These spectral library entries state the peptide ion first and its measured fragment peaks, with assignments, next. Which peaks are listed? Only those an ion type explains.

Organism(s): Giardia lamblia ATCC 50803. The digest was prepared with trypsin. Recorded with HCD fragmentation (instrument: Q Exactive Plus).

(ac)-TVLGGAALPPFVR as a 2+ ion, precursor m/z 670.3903
120.081 85 immonium F
175.119 85 y1
183.149 31 LP-CO internal
211.144 37 LP internal
225.123 585 b2-H2O
228.134 43 LGG internal
243.133 326 b2
257.125 39 GGAA internal
299.171 35 LGGA internal
328.223 103 a3
356.217 272 b3
413.238 206 b4
470.260 397 b5
518.308 35 y4
541.298 348 b6
598.336 70 y5-NH3
612.337 99 b7
615.361 999 y5
728.444 259 y6
799.481 312 y7
870.521 90 y8
927.541 242 y9
984.561 539 y10
1097.650 50 y11
Estimated probability: 0.99